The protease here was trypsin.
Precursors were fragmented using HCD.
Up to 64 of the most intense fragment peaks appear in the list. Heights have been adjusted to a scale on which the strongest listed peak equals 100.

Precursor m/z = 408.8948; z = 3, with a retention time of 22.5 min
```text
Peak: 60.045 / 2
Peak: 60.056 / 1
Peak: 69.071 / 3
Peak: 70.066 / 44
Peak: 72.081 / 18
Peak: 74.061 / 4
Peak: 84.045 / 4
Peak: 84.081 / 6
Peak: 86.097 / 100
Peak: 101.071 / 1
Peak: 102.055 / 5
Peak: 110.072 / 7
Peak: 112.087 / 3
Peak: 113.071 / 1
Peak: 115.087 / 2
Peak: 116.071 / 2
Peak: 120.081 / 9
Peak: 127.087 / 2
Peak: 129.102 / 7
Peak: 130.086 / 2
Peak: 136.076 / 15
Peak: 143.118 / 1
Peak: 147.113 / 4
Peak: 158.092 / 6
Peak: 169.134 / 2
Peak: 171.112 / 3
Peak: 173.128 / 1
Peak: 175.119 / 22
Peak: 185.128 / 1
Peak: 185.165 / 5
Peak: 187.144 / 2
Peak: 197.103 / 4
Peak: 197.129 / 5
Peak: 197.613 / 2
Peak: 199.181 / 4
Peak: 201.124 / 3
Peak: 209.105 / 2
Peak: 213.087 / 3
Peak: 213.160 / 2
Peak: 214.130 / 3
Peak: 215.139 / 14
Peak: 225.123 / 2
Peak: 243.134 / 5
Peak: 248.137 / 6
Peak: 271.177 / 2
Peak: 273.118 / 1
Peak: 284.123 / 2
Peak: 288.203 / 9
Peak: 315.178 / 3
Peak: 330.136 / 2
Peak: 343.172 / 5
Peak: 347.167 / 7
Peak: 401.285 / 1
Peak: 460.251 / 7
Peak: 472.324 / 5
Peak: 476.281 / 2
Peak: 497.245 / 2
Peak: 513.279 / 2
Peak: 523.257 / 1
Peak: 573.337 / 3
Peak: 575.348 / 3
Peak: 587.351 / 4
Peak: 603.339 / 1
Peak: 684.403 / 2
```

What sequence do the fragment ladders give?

The precursor at m/z 408.8948, charge 3+, has a neutral mass of 1223.663 Da.

y ladder as read from the C-terminus, with water plus a proton (19.018) as the base:
y1 175.119: +156.101 = R
y2 288.203: +113.084 = L/I
y3 401.285: +113.082 = L/I
y4 472.324: +71.039 = A
y5 587.351: +115.027 = D
y6 684.403: +97.052 = P
MH+ - last y ion: 540.27 = a gap (residues unknown)

b series from the N-terminal end, starting value H+ (1.007):
b2 214.130: +213.123 = possibly G + R, or N + V (order not shown)
b3 343.172: +129.042 = E

Between the cleavages of b 343.172 and y 684.403, by the precursor mass: 198.10 = possibly P + T (order not shown)

These singly charged ions give only part of the sequence: <gap 213.123>E<gap 198.10>PDALLR. L is written for L/I.

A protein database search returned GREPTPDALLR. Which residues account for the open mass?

- GR: calculated 213.123, observed 213.123
- PT: calculated 198.100, observed 198.10
The peptide's calculated mass is 1223.662 Da.

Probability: 0.99
Fragment matches:
70.066: imm. P
74.061: imm. T
84.045: imm. E-H2O
86.097: imm. L/I
102.055: imm. E
112.087: imm. R-NH3
158.092: y(1)-NH3
175.119: y(1)
185.128: int AL
197.103: b(2)-NH3
213.087: int PD
214.130: b(2)
271.177: y(2)-NH3
284.123: int PDA
288.203: y(2)
315.178: a(3)
343.172: b(3)
401.285: y(3)
472.324: y(4)
523.257: b(5)-H2O
587.351: y(5)
684.403: y(6)